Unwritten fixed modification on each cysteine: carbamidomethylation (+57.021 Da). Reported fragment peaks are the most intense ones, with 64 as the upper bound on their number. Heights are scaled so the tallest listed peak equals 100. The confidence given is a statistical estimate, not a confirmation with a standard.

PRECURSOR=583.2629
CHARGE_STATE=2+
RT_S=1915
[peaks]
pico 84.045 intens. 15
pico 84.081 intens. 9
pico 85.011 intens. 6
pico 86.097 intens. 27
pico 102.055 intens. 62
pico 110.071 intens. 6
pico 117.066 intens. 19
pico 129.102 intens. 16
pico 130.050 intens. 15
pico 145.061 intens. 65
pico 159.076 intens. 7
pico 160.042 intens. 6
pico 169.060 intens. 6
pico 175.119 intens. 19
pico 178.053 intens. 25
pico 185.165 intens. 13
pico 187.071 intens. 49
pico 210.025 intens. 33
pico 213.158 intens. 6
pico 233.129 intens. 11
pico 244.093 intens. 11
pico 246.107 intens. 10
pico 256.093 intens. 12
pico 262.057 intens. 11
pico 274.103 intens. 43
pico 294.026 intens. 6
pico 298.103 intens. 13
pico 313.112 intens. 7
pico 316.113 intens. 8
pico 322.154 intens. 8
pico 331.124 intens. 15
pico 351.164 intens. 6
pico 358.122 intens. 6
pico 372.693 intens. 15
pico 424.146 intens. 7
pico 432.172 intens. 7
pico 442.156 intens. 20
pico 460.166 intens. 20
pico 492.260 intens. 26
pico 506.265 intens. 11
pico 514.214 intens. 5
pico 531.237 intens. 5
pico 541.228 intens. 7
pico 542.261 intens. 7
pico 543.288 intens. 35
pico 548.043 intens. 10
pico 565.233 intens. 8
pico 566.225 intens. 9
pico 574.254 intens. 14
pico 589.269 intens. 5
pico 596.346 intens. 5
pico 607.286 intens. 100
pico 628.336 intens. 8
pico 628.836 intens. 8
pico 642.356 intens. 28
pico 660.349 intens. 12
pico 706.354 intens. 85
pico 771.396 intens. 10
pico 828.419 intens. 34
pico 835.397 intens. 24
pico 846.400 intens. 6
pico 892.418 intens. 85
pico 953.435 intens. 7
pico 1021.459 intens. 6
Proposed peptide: SGEGEVS(+27.99)GLM(+15.99)R [90%]
Elemental formula: C45H76N14O20S
Theoretical neutral mass: 1164.5081 Da
Precursor mass error: +2.7 ppm
Backbone bonds with an ion: 8 of 10
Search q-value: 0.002
Measured neutral mass: 1164.511 Da
Order taken from the database: S1-G2, G8-L9
Peak annotations:
84.045 → Imm-E-H2O
86.097 → Imm-L/I
102.055 → Imm-E
117.066 → a2
145.061 → b2
159.076 → internal GE-CO
169.060 → internal GE-H2O
175.119 → y1
187.071 → internal GE
244.093 → internal GEG
246.107 → a3
256.093 → b3-H2O
274.103 → b3
298.103 → internal EGE-H2O
313.112 → b4-H2O
316.113 → internal EGE
322.154 → y2
331.124 → b4
432.172 → a5
442.156 → b5-H2O
460.166 → b5
492.260 → y4
531.237 → y10-NH3²⁺
541.228 → b6-H2O
543.288 → y5-CH4SO
574.254 → prec-H2O²⁺
607.286 → y5
642.356 → y6-CH4SO
706.354 → y6
771.396 → y7-CH4SO
828.419 → y8-CH4SO
835.397 → y7
892.418 → y8
1021.459 → y9

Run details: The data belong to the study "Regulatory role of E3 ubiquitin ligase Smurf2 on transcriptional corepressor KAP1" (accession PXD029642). Species of origin: Homo sapiens. The proteins were cleaved with trypsin. For these measurements the instrument was Q Exactive and fragmentation was done by HCD.